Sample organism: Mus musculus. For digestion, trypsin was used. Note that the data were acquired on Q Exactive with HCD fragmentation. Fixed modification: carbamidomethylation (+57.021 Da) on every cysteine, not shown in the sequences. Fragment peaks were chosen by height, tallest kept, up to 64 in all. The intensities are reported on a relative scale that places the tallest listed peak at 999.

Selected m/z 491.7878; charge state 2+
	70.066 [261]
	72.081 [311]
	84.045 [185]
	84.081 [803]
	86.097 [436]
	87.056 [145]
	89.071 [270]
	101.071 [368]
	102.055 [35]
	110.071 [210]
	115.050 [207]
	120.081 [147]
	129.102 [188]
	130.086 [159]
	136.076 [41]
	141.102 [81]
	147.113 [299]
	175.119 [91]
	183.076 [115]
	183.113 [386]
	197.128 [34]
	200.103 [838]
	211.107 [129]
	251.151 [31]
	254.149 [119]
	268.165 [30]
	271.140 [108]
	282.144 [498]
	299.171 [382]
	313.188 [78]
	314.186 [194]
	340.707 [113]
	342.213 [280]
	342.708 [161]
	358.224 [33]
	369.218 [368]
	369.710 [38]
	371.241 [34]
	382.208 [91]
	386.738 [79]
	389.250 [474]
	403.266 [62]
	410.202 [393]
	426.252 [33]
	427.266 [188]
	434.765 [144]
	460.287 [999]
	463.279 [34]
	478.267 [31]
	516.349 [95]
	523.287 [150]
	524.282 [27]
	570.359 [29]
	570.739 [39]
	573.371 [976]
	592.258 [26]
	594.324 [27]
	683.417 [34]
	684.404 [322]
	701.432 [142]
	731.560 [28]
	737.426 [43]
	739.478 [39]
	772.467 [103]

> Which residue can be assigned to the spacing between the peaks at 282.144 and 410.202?
The spacing comes out at 128.058. That corresponds to glutamine (Q), residue mass 128.059.

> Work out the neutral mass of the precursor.
It comes to 981.561 Da, via (m/z − 1.00728) × 2.

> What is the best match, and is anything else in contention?
(-17.03)-QVAQLAK(+114.04)K (confidence 99%)

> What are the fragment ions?
  72.081 immonium V
  84.045 a1
  84.081 immonium K-17
  86.097 immonium L/I
  101.071 immonium Q
  129.102 y1-18
  130.086 y1-17
  147.113 y1
  183.113 a2
  200.103 int. AQ
  211.107 b2
  254.149 a3
  282.144 b3
  299.171 int. VAQ
  313.188 int. AQL
  342.708 y5-17^2
  371.241 y2-18
  382.208 a4
  386.738 y6^2
  389.250 y2
  410.202 b4
  427.266 int. LAK(+114.04)
  460.287 y3
  523.287 b5
  573.371 y4
  594.324 b6
  684.404 y5-17
  701.432 y5
  772.467 y6

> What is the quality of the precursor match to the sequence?
That is an error of +0.3 ppm, since the calculated m/z is 491.7876.

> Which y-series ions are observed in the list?
y1, y2, y3, y4, y5 and y6.